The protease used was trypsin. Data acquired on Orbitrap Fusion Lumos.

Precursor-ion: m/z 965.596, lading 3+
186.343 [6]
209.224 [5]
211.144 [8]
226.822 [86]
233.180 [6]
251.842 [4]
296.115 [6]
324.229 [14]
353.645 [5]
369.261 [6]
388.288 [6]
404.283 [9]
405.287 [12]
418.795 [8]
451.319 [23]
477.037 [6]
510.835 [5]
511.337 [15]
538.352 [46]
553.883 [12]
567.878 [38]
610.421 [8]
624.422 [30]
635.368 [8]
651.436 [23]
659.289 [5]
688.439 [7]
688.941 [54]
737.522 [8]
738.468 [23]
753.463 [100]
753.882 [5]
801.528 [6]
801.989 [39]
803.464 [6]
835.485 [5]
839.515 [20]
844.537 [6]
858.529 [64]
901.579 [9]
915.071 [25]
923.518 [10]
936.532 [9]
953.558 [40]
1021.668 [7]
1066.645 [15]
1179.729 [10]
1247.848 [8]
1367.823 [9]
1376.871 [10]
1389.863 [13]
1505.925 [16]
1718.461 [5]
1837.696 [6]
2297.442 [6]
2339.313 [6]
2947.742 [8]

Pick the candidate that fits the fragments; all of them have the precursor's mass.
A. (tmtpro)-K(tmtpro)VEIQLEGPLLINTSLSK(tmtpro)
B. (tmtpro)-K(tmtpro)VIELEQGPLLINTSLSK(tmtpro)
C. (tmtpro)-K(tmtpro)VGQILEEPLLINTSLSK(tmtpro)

Chosen: C ((tmtpro)-K(tmtpro)VGQILEEPLLINTSLSK(tmtpro)).

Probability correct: 99%
Assignments: 451.32 y(1), 538.35 y(2), 651.44 y(3), 738.47 y(4), 839.52 y(5), 953.56 y(6), 1066.65 y(7), 1179.73 y(8), 1389.86 y(10), 737.52 b(1), 369.26 b(1)^2, 418.80 b(2)^2, 1021.67 b(4), 511.34 b(4)^2, 567.88 b(5)^2, 624.42 b(6)^2, 1376.87 b(7), 688.94 b(7)^2, 1505.93 b(8), 753.46 b(8)^2, 801.99 b(9)^2, 858.53 b(10)^2, 915.07 b(11)^2, 936.53 y(6)-NH3, 211.14 int PL, 324.23 int PLL